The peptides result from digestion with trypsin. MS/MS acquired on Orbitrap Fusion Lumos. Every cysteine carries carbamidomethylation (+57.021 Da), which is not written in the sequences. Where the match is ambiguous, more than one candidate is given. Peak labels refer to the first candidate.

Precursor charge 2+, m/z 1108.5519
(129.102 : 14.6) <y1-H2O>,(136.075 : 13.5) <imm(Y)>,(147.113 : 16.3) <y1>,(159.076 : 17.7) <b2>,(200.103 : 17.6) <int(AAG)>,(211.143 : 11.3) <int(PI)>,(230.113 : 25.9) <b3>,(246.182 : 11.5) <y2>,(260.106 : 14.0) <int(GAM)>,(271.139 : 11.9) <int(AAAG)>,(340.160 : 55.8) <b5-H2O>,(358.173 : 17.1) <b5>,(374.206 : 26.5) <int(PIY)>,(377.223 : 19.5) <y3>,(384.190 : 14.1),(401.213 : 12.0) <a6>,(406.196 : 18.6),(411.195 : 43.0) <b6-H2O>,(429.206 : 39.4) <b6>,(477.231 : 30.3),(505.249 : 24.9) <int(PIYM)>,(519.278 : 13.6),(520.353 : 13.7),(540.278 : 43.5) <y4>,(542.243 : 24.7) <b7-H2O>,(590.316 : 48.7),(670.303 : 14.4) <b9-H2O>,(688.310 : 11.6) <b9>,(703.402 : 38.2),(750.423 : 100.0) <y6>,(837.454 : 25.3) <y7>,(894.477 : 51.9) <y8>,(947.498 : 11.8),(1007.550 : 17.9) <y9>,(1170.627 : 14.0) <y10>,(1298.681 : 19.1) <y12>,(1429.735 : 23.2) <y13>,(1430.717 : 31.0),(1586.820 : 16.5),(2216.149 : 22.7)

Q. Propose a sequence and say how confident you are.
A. SAAAGAMAGVMGAYLGSPIYMVK - high, 99%

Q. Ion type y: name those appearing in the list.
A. y1, y2, y3, y4, y6, y7, y8, y9, y10, y12 and y13.